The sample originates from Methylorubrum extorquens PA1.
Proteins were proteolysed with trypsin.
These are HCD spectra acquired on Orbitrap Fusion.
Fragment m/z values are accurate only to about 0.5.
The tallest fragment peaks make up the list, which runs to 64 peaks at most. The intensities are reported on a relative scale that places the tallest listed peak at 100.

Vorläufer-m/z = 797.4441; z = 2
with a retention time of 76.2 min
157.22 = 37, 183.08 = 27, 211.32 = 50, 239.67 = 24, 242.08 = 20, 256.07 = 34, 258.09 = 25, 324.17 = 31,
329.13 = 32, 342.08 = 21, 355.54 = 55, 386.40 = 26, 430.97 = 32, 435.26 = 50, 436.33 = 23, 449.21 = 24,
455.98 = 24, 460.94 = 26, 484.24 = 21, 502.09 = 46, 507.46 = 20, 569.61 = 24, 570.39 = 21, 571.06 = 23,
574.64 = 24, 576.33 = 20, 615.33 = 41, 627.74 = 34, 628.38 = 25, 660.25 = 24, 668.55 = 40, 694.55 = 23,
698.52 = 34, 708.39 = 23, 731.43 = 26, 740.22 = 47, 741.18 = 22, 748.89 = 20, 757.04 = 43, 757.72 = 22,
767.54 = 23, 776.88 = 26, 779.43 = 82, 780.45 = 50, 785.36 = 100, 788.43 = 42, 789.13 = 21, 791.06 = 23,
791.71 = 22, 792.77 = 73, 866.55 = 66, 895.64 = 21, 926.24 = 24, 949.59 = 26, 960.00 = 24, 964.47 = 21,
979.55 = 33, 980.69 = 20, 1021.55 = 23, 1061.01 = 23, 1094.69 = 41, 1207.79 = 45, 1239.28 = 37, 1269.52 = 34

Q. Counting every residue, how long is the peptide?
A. Peptide length = 15 residues.

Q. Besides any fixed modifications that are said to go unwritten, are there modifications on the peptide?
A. No, nothing to report.

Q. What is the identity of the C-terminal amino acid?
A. It is arginine (R).

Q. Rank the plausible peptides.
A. LAAMLDLAPAQLPNR
Estimated confidence: 0.99

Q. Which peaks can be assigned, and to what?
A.
* 386.40 = y3
* 698.52 = y6
* 866.55 = y8
* 979.55 = y9
* 1094.69 = y10
* 1207.79 = y11
* 256.07 = b3
* 615.33 = b6
* 949.59 = b10-H2O
* 157.22 = a2
* 788.43 = parent-H2O^2+
* 980.69 = y9 13C

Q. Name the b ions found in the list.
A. b3 and b6.

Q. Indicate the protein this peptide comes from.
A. Glycolate oxidase iron-sulfur subunit (KEC54_17440, A0AAX3WA44), residues 157 to 171 (not unique: other genes encoding it, 1).

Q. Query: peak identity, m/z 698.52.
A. mz=698.52; ion=y6; description=the last 6 residues (AQLPNR), charge 1+